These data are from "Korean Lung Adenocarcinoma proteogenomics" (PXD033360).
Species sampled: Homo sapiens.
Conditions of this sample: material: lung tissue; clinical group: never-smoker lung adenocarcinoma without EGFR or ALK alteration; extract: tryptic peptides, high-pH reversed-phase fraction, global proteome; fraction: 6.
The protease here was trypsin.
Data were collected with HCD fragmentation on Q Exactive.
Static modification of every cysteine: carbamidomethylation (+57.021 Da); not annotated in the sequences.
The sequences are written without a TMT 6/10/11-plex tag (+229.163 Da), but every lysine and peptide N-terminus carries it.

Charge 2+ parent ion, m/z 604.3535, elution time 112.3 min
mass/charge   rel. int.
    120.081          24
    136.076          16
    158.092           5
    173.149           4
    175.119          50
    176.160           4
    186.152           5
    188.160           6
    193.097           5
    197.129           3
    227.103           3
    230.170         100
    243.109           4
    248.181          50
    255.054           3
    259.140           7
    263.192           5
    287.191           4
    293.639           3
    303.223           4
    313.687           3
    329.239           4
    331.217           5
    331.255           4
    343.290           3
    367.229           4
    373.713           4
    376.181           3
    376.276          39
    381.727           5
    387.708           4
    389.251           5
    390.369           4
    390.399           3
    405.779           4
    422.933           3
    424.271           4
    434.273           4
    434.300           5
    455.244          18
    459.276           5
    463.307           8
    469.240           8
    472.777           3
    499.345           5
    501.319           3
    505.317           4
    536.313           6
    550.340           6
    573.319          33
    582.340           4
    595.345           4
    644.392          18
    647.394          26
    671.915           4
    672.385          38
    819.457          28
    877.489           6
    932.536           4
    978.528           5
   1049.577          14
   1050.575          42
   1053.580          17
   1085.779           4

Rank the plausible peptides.
TQNVFLTR
Estimated confidence: high, 99%
Also possible: -

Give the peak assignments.
175.119 y1+ | 389.251 y3+ | 536.313 y4+ | 877.489 y7+ | 331.217 b1+ | 459.276 b2+ | 573.319 b3+ | 672.385 b4+ | 819.457 b5+ | 932.536 b6+ | 158.092 y1-NH3+ | 259.140 y2-NH3+ | 303.223 a1+ | 644.392 a4+ | 595.345 p-H2O++ | 120.081 imm F | 230.170 intact tag

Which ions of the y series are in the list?
y1, y3, y4 and y7.